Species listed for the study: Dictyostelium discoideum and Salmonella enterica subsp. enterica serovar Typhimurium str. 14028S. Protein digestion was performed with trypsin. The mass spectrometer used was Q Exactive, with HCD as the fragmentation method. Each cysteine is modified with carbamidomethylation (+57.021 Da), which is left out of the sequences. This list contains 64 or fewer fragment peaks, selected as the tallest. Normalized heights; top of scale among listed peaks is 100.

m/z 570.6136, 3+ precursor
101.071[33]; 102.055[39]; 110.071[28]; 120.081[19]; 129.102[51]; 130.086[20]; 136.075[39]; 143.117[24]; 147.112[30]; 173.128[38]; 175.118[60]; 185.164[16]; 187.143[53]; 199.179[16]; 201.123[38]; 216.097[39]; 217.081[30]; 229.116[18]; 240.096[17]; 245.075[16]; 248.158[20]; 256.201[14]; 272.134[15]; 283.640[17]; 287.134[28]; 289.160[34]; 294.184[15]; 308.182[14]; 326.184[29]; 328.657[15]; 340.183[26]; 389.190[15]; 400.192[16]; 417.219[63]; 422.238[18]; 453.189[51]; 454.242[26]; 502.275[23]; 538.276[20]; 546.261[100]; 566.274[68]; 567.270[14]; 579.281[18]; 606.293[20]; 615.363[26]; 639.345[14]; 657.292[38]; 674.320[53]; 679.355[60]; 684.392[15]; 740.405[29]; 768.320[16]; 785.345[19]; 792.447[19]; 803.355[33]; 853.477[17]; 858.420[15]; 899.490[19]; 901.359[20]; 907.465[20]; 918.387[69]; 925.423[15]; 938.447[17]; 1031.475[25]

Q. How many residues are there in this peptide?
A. 14 amino acid residues.

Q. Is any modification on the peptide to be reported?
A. Yes, the peptide bears oxidation on M1.

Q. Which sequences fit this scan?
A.
#1 M(ox)PAHILLDEQEQNR [99%]

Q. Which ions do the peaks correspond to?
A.
| m/z | ion |
|---|---|
| 175.118 | y1 |
| 289.160 | y2 |
| 417.219 | y3 |
| 546.261 | y4 |
| 674.320 | y5 |
| 803.355 | y6 |
| 918.387 | y7 |
| 1031.475 | y8 |
| 453.189 | b4 |
| 566.274 | b5 |
| 283.640 | b5²⁺ |
| 679.355 | b6 |
| 340.183 | b6²⁺ |
| 792.447 | b7 |
| 907.465 | b8 |
| 454.242 | b8²⁺ |
| 272.134 | y2-NH3 |
| 400.192 | y3-NH3 |
| 657.292 | y5-NH3 |
| 328.657 | y5-H2O²⁺ |
| 785.345 | y6-H2O |
| 901.359 | y7-NH3 |
| 389.190 | b4-CH4SO |
| 502.275 | b5-CH4SO |
| 615.363 | b6-CH4SO |
| 538.276 | a5 |
| 201.123 | internal LD-CO |
| 217.081 | internal DE-CO |
| 229.116 | internal LD |
| 245.075 | internal DE |
| 101.071 | imm(Q) |
| 102.055 | imm(E) |
| 110.071 | imm(H) |

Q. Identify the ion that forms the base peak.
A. The ion y4 gives the peak at m/z 546.261; it corresponds to the last 4 residues (EQNR), charge 1+.